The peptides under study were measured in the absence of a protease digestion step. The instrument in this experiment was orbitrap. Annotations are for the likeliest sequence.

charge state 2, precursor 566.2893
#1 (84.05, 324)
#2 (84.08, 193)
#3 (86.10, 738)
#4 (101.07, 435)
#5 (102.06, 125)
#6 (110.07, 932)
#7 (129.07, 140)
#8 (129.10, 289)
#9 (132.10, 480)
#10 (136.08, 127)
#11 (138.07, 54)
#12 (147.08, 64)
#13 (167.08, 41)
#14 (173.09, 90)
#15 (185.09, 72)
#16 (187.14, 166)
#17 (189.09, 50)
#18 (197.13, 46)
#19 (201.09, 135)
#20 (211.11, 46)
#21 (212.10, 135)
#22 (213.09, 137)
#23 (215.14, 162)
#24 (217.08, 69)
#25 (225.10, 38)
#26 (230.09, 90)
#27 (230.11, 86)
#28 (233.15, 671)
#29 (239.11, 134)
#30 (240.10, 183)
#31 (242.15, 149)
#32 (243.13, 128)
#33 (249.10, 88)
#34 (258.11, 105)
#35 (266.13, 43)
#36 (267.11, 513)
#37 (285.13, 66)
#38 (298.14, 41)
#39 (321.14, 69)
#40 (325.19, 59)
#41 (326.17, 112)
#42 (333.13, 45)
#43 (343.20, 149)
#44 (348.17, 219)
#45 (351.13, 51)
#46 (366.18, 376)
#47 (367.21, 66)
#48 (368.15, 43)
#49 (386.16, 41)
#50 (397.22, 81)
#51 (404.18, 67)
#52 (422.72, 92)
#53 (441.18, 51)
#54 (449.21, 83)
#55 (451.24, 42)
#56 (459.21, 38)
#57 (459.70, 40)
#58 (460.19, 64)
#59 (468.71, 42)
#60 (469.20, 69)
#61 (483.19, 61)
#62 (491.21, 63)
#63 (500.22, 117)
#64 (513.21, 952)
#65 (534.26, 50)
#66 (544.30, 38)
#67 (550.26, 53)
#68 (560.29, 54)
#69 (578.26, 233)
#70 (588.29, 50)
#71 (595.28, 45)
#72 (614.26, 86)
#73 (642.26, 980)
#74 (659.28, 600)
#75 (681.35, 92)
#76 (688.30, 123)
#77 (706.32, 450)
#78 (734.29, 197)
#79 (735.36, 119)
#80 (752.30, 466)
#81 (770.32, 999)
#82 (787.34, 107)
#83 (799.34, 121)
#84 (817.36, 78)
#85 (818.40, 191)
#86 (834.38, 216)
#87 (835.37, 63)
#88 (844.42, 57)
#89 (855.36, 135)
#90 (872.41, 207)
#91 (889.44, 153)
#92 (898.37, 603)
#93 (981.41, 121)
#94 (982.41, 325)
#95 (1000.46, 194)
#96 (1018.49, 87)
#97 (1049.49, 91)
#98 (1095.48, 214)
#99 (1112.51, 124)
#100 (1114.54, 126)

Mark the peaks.
* 84.05 = imm. E-H2O
* 86.10 = imm. L/I
* 101.07 = imm. Q
* 102.06 = imm. E
* 110.07 = imm. H
* 132.10 = y(1)
* 136.08 = imm. Y
* 215.14 = a(2)
* 242.15 = y(2)-H2O
* 243.13 = b(2)
* 397.22 = y(3)
* 735.36 = b(6)
* 844.42 = a(7)
* 872.41 = b(7)
* 889.44 = y(7)
* 1018.49 = y(8)

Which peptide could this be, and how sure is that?
LEYSLEHQL
Est. probability: 0.95
Probably co-isolated: HEVM[Oxidation]EQQTL, charge 2, m/z 565.76; its peaks: y(2) 233.15, b(2) 267.11, b(3) 366.18, b(4) 513.21, b(5) 642.26, b(6) 770.32, b(7) 898.37